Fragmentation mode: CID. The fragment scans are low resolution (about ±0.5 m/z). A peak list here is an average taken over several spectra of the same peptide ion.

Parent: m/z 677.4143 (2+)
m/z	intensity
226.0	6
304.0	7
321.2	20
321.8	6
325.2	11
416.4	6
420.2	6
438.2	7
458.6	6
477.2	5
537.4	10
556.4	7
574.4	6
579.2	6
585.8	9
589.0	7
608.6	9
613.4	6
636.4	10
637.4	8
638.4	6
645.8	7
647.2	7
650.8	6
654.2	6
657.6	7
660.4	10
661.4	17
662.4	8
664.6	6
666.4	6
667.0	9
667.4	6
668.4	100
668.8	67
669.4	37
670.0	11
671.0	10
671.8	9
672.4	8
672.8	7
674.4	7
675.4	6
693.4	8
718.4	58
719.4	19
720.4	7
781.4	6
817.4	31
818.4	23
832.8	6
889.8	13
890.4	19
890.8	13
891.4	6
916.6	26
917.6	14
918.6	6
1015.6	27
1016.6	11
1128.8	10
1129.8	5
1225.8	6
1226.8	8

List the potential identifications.
KPIVVVGSSALQR
Posterior probability: 99%

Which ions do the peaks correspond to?
668.4	precursor-H2O++
718.4	y7+
817.4	y8+
1015.6	y10+
916.6	y9+
321.2	b3-H2O+
719.4	y7+ isotope
661.4	y6+
917.6	y9+ isotope
1016.6	y10+ isotope
537.4	b5+
636.4	b6+
1128.8	y11+
662.4	y6+ isotope
693.4	b7+
438.2	b4+
613.4	y12++
574.4	y5+
416.4	y3+
1225.8	y12+
1129.8	y11+ isotope

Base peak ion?
It is precursor-H2O++ at m/z 668.4: the whole peptide after loss of water.